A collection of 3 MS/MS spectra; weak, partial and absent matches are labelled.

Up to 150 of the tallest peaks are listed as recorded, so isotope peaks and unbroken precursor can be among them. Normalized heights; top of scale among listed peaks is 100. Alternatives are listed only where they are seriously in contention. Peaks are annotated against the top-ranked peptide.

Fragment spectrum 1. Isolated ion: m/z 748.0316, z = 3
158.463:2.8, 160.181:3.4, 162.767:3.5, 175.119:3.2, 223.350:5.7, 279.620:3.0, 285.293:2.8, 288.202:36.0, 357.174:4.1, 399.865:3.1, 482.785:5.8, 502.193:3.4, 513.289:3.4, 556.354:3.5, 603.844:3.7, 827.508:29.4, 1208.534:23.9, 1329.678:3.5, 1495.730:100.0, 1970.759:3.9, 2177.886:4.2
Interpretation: no reliable match
Precursor neutral mass: 2241.073 Da

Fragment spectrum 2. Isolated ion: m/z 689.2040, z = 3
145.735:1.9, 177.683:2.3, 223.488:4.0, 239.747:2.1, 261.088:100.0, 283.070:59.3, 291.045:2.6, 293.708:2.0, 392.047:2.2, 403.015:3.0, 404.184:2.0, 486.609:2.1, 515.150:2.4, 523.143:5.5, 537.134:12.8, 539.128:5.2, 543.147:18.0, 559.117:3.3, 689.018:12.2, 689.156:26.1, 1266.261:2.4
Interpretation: not identified
Precursor neutral mass: 2064.590 Da

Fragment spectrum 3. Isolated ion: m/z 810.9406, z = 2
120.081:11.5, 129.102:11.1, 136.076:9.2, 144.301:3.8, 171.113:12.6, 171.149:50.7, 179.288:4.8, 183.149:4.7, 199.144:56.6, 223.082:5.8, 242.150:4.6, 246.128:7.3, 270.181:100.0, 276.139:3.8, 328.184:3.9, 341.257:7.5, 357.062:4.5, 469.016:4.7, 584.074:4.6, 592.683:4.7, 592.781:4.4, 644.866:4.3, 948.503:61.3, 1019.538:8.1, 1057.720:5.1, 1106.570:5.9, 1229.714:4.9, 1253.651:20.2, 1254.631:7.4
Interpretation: no peptide assigned
Precursor neutral mass: 1619.867 Da

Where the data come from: Sampled organism(s): Nitrososphaera viennensis EN76. Digestion was done with trypsin. Which instrument? Q Exactive Plus. Fragment peaks have been charge-reduced to 1+ wherever their charge could be determined.